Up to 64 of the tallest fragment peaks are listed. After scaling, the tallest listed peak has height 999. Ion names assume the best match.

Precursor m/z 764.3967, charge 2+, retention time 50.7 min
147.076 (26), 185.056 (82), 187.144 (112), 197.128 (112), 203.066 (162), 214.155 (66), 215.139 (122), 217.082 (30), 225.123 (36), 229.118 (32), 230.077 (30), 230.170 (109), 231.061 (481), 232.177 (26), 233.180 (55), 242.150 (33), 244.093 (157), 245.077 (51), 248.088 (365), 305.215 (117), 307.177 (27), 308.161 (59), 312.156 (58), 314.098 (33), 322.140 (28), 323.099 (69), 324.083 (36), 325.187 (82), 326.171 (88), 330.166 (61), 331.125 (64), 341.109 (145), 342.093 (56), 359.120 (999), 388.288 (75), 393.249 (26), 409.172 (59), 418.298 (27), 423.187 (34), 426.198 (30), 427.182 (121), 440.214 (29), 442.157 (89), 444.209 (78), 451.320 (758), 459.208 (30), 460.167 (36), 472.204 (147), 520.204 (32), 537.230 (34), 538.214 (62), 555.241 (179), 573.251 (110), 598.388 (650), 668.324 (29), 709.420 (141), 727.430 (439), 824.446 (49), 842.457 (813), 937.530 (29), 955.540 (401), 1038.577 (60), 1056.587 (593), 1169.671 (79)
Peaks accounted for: 451.320 is y1+, 598.388 is y2+, 727.430 is y3+, 842.457 is y4+, 955.540 is y5+, 1056.587 is y6+, 1169.671 is y7+, 231.061 is b2+, 359.120 is b3+, 472.204 is b4+, 573.251 is b5+, 709.420 is y3-H2O+, 824.446 is y4-H2O+, 937.530 is y5-H2O+, 1038.577 is y6-H2O+, 341.109 is b3-H2O+, 342.093 is b3-NH3+, 555.241 is b5-H2O+, 668.324 is b6-H2O+, 203.066 is a2+, 331.125 is a3+, 444.209 is a4+, 187.144 is internal-IT-CO, 197.128 is internal-IT-H2O, 214.155 is internal-QI-CO, 215.139 is internal-IT, 217.082 is internal-DE-CO, 229.118 is internal-LD, 242.150 is internal-QI, 244.093 is internal-DQ, 245.077 is internal-DE, 312.156 is internal-TLD-H2O, 330.166 is internal-TLD, 459.208 is internal-TLDE, 305.215 is cleaved tag
Likeliest peptide: DDQITLDEFK(+304.21), probability 0.99
Modified residues: a TMTpro tag on K10
Precursor mass error: -0.0 ppm
Backbone bonds with an ion: 8 of 9
Source protein: Visinin-like protein 1 (Vsnl1, P62761)
Organism: Mus musculus
Stretches of unproven order: none

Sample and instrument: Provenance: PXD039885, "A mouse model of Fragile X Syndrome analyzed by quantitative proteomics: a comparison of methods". Sample organism: Mus musculus. Cryopulverized cerebellum lysed by sonication, DTT/CAA, SP3 cleanup and on-bead Trypsin/LysC digestion; TMTpro labeling and high pH reverse phase fractionation; EASY-nLC 1200, 50 cm EASY-Spray column, Orbitrap Eclipse with MS2, SPS-MS3 or RTS-MS3 acquisition. Sample details: material: cerebellum; tmt mix: wild type and Fmr1 knockout. Peptides were generated by digestion with trypsin. The measurements used Orbitrap Eclipse as the mass spectrometer and HCD for fragmentation.